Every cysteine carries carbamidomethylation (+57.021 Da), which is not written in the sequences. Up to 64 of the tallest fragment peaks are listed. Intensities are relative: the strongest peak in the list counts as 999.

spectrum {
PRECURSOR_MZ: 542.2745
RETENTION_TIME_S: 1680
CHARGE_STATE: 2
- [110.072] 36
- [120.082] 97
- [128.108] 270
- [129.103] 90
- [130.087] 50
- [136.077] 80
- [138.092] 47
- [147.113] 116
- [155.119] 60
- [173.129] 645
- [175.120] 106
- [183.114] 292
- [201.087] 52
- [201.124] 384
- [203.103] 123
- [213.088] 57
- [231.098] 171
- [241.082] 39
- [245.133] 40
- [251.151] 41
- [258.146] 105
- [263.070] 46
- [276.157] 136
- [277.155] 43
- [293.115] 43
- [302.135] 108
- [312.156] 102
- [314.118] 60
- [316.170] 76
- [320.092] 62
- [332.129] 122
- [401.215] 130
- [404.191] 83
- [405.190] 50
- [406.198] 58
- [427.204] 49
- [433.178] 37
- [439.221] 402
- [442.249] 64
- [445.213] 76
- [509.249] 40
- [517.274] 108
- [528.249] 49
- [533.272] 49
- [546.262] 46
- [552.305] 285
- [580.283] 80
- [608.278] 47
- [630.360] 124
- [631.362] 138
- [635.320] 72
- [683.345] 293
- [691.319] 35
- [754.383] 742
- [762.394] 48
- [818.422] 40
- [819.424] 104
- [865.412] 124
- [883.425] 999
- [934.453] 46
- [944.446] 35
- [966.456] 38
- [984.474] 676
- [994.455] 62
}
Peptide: VTEAMLYEK 0.99
Mass error: +2.4 ppm
Explained intensity: 75%
Order taken from the database: none
Fragment assignments: {"129.10": "y1-H2O", "130.09": "y1-NH3", "136.08": "immonium Y", "147.11": "y1", "173.13": "a2", "183.11": "b2-H2O", "201.09": "internal-EA", "201.12": "b2", "203.10": "internal-TE-CO", "213.09": "internal-TE-H2O", "231.10": "internal-TE", "245.13": "internal-ML", "258.15": "y2-H2O", "276.16": "y2", "277.16": "internal-LY", "293.12": "internal-YE", "302.14": "internal-TEA", "312.16": "b3-H2O", "314.12": "internal-EAM-H2O", "316.17": "internal-AML", "332.13": "internal-EAM", "406.20": "internal-LYE", "433.18": "internal-TEAM", "439.22": "y3", "445.21": "internal-EAML", "533.27": "p-H2O++", "552.31": "y4", "683.35": "y5", "754.38": "y6", "865.41": "y7-H2O", "883.43": "y7", "966.46": "y8-H2O", "984.47": "y8"}

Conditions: The sample was obtained from Homo sapiens. Ions fragmented via HCD.